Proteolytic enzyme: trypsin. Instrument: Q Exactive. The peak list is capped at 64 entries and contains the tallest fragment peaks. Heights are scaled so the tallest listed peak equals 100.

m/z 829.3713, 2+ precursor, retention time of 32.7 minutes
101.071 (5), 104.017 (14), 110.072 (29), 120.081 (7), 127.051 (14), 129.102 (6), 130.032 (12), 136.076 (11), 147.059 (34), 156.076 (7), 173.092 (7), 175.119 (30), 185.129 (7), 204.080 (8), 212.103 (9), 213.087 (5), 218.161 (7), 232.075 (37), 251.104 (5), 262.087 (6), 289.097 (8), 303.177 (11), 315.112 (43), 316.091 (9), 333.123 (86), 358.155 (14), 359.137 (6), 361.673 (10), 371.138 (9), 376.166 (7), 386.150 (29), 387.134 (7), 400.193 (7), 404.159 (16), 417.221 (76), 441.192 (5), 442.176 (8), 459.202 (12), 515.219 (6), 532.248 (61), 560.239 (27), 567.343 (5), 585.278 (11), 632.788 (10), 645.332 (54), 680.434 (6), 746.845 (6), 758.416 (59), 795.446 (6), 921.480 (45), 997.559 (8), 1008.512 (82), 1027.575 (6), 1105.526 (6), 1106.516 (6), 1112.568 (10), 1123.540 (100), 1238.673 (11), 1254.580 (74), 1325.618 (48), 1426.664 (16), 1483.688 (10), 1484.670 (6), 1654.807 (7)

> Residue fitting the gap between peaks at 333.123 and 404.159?
Here the gap is 71.036, a match for alanine (A) with its residue mass of 71.037.

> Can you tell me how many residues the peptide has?
Residue count: 14.

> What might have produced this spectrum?
C(+71.04)GTAMDSYLIDNQR, 0.99

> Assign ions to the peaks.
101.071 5 Q immonium
104.017 14 unassigned
110.072 29 unassigned
120.081 7 unassigned
127.051 14 unassigned
129.102 6 unassigned
130.032 12 unassigned
136.076 11 Y immonium
147.059 34 a1
156.076 7 unassigned
173.092 7 internal TA
175.119 30 y1
185.129 7 unassigned
204.080 8 a2
212.103 9 unassigned
213.087 5 unassigned
218.161 7 unassigned
232.075 37 b2
251.104 5 internal SY
262.087 6 unassigned
289.097 8 unassigned
303.177 11 y2
315.112 43 b3-H2O
316.091 9 unassigned
333.123 86 b3
358.155 14 unassigned
359.137 6 unassigned
361.673 10 unassigned
371.138 9 unassigned
376.166 7 a4
386.150 29 b4-H2O
387.134 7 unassigned
400.193 7 y3-NH3
404.159 16 b4
417.221 76 y3
441.192 5 unassigned
442.176 8 unassigned
459.202 12 unassigned
515.219 6 y4-NH3
532.248 61 y4
560.239 27 unassigned
567.343 5 unassigned
585.278 11 unassigned
632.788 10 unassigned
645.332 54 y5
680.434 6 unassigned
746.845 6 unassigned
758.416 59 y6
795.446 6 unassigned
921.480 45 y7
997.559 8 unassigned
1008.512 82 y8
1027.575 6 unassigned
1105.526 6 y9-H2O
1106.516 6 y9-NH3
1112.568 10 unassigned
1123.540 100 y9
1238.673 11 unassigned
1254.580 74 y10
1325.618 48 y11
1426.664 16 y12
1483.688 10 y13
1484.670 6 unassigned
1654.807 7 unassigned